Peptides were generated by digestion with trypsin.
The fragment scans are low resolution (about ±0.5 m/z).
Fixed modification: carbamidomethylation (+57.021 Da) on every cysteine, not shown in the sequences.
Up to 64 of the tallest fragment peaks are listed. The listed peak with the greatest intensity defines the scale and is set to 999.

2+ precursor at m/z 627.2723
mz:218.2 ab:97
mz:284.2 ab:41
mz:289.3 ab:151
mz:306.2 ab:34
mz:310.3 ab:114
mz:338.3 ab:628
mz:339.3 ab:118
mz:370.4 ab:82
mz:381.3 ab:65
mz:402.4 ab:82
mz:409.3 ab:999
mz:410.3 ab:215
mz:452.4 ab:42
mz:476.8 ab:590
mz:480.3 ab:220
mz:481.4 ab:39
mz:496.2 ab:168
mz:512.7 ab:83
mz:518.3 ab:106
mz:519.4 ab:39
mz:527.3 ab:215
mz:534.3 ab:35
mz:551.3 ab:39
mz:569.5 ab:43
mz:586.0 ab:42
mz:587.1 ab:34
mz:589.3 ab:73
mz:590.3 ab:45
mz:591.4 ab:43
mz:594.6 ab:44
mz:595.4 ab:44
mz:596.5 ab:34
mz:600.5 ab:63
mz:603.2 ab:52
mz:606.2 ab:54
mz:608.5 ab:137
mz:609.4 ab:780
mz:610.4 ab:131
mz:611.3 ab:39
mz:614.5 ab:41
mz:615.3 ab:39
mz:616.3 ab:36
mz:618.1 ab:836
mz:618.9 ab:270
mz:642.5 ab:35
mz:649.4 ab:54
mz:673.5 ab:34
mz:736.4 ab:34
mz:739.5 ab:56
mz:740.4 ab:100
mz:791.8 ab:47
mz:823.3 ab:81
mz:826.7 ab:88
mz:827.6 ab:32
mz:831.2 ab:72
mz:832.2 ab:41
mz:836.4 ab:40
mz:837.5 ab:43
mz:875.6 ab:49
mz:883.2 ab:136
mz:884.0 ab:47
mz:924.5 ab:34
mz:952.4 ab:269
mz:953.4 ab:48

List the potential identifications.
EATPDMLM[Oxidation]DSK 85% / EATPDM[Oxidation]LMDSK 5%
The fragments leave the site open.

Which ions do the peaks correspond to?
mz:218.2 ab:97 [?]
mz:284.2 ab:41 [b3-H2O]
mz:289.3 ab:151 [?]
mz:306.2 ab:34 [?]
mz:310.3 ab:114 [?]
mz:338.3 ab:628 [?]
mz:339.3 ab:118 [?]
mz:370.4 ab:82 [?]
mz:381.3 ab:65 [b4-H2O]
mz:402.4 ab:82 [?]
mz:409.3 ab:999 [?]
mz:410.3 ab:215 [?]
mz:452.4 ab:42 [?]
mz:476.8 ab:590 [y8²⁺]
mz:480.3 ab:220 [?]
mz:481.4 ab:39 [?]
mz:496.2 ab:168 [y4]
mz:512.7 ab:83 [?]
mz:518.3 ab:106 [y9-H2O²⁺]
mz:519.4 ab:39 [?]
mz:527.3 ab:215 [y9²⁺]
mz:534.3 ab:35 [?]
mz:551.3 ab:39 [?]
mz:569.5 ab:43 [?]
mz:586.0 ab:42 [?]
mz:587.1 ab:34 [?]
mz:589.3 ab:73 [?]
mz:590.3 ab:45 [?]
mz:591.4 ab:43 [?]
mz:594.6 ab:44 [?]
mz:595.4 ab:44 [?]
mz:596.5 ab:34 [?]
mz:600.5 ab:63 [?]
mz:603.2 ab:52 [?]
mz:606.2 ab:54 [?]
mz:608.5 ab:137 [?]
mz:609.4 ab:780 [y5]
mz:610.4 ab:131 [y5 M+1]
mz:611.3 ab:39 [?]
mz:614.5 ab:41 [?]
mz:615.3 ab:39 [?]
mz:616.3 ab:36 [?]
mz:618.1 ab:836 [prec-H2O²⁺]
mz:618.9 ab:270 [?]
mz:642.5 ab:35 [?]
mz:649.4 ab:54 [?]
mz:673.5 ab:34 [?]
mz:736.4 ab:34 [?]
mz:739.5 ab:56 [?]
mz:740.4 ab:100 [y6]
mz:791.8 ab:47 [?]
mz:823.3 ab:81 [?]
mz:826.7 ab:88 [?]
mz:827.6 ab:32 [?]
mz:831.2 ab:72 [?]
mz:832.2 ab:41 [?]
mz:836.4 ab:40 [?]
mz:837.5 ab:43 [y7-H2O]
mz:875.6 ab:49 [?]
mz:883.2 ab:136 [?]
mz:884.0 ab:47 [?]
mz:924.5 ab:34 [?]
mz:952.4 ab:269 [y8]
mz:953.4 ab:48 [y8 M+1]

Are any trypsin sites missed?
Missed sites: 0.

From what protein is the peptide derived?
Vesicle-associated membrane protein/synaptobrevin-binding protein (CGI_10015695, K1R586), residues 109 to 119 (not unique: other genes encoding it, 3).

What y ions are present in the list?
y4, y5, y6, y8 and y9.